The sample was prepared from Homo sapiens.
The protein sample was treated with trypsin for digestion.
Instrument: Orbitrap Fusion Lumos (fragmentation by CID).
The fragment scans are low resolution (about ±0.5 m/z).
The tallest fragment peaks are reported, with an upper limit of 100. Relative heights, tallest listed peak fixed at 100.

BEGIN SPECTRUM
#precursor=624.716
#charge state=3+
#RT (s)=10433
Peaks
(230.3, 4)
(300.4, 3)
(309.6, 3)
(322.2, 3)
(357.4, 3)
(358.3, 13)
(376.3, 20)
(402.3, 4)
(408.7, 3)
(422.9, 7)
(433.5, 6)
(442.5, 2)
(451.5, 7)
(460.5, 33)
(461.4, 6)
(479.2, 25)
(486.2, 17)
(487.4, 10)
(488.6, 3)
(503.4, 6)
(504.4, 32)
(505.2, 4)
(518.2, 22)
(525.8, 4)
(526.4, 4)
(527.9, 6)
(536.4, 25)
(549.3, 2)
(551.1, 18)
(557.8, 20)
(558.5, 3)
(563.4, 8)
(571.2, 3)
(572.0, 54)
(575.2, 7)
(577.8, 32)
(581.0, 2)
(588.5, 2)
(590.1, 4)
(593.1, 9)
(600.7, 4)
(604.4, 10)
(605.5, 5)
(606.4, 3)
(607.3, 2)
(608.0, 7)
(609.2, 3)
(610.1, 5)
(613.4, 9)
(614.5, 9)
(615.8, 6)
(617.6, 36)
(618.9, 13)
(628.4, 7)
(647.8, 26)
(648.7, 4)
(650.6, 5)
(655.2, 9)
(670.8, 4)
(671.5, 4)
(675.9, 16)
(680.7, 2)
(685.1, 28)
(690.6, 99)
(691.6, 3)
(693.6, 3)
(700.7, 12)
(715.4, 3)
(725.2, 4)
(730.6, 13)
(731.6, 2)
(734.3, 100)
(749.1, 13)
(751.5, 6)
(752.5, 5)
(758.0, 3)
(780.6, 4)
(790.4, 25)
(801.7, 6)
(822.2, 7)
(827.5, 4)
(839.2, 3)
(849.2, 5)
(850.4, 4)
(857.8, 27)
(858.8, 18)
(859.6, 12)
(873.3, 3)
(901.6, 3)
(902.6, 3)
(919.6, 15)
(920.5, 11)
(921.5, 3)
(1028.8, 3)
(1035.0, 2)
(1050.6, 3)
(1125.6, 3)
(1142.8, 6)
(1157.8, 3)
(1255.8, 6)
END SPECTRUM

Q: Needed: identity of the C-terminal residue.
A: Lysine, symbol K.

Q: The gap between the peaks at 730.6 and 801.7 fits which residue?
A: With a residue mass of 71.0, alanine (A) matches the gap of 71.1.

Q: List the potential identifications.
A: [+229.1629]-TLRDEINAILQK[+229.1629], confident, 99%

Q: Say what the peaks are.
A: [(572.0, "b8^2+"), (617.6, "y3"), (504.4, "y2"), (685.1, "b10^2+"), (479.2, "b6^2+"), (536.4, "b7^2+"), (376.3, "y1"), (675.9, "b10-H2O^2+"), (749.1, "b11^2+"), (618.9, "p-H2O^3+"), (358.3, "b4^2+ or y1-H2O"), (730.6, "y4"), (1142.8, "b8"), (801.7, "y5"), (827.5, "b5-NH3"), (505.2, "y2 13C"), (1157.8, "y8"), (1028.8, "y7"), (731.6, "y4 13C")]

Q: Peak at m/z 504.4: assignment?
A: The identity of the m/z 504.4 peak is y2: the last 2 residues (QK), charge 1+.

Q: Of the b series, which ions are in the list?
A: b6, b7, b8, b10 and b11.